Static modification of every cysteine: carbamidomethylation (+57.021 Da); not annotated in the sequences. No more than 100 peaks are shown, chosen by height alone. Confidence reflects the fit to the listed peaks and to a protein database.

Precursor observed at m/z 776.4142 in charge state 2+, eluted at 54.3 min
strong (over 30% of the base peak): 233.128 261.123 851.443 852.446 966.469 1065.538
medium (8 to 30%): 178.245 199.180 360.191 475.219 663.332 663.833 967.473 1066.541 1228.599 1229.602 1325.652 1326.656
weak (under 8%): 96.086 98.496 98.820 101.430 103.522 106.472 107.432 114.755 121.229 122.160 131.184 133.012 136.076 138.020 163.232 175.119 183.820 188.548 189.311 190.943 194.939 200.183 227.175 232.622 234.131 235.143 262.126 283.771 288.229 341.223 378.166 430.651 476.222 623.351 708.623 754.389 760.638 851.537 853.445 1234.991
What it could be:
* ILPYVDPMTFSLR (prob. 0.99)
PTMs: none | Chemical formula: C73H114N16O19S | Calculated mass: 1550.8167 Da | Precursor error: -1.8 ppm | Intensity explained: 89% | Cleavages seen: 8 of 12 | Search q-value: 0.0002 | Precursor neutral mass: 1550.814 Da
Interpreted peaks:
136.076: Imm-Y
175.119: y1
199.180: a2
200.183: a2 M+1
227.175: b2
233.128: internal PY-CO
234.131: internal PY-CO M+1
261.123: internal PY
262.126: internal PY M+1
360.191: internal PYV
378.166: internal YVD
475.219: internal PYVD
476.222: internal PYVD M+1
623.351: y5
663.332: y11++
663.833: y11++ M+1
754.389: y6
851.443: y7
852.446: y7 M+1
853.445: y7 M+2
966.469: y8
967.473: y8 M+1
1065.538: y9
1066.541: y9 M+1
1228.599: y10
1229.602: y10 M+1
1325.652: y11
1326.656: y11 M+1

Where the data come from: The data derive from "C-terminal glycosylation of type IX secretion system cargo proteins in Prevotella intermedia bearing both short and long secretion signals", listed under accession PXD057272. Material from Prevotella intermedia ATCC 25611 = DSM 20706 was analysed. The sample: strain: ATCC 25611; medium: brain-heart infusion and tryptic soy broth with hemin, vitamin K and cysteine; time: 24 h growth. Peptides were generated by digestion with trypsin. Spectra were acquired by HCD fragmentation; the instrument was Orbitrap Fusion Lumos.